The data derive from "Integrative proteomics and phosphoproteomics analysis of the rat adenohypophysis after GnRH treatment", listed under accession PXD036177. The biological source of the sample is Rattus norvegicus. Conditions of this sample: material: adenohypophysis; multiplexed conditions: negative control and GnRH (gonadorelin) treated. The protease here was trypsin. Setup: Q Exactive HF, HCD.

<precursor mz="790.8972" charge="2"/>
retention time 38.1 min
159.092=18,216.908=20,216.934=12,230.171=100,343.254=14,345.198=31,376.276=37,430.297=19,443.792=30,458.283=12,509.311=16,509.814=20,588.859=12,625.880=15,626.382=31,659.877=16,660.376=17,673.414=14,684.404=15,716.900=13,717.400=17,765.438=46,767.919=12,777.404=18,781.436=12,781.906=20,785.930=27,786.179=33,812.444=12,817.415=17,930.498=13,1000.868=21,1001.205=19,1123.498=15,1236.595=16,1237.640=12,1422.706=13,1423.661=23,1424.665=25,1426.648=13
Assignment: (+229.16)-DITEEIMSGGGSR (90%)
Bonds covered: 4 of 12; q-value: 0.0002
Peak labels:
159.092=18 (?),216.908=20 (?),216.934=12 (?),230.171=100 (intact tag),343.254=14 (?),345.198=31 (b1),376.276=37 (?),430.297=19 (?),443.792=30 (?),458.283=12 (b2),509.311=16 (?),509.814=20 (?),588.859=12 (?),625.880=15 (?),626.382=31 (?),659.877=16 (?),660.376=17 (?),673.414=14 (?),684.404=15 (?),716.900=13 (?),717.400=17 (?),765.438=46 (?),767.919=12 (?),777.404=18 (?),781.436=12 (?),781.906=20 (?),785.930=27 (?),786.179=33 (?),812.444=12 (?),817.415=17 (b5),930.498=13 (b6),1000.868=21 (?),1001.205=19 (?),1123.498=15 (y11),1236.595=16 (y12),1237.640=12 (?),1422.706=13 (?),1423.661=23 (?),1424.665=25 (?),1426.648=13 (?)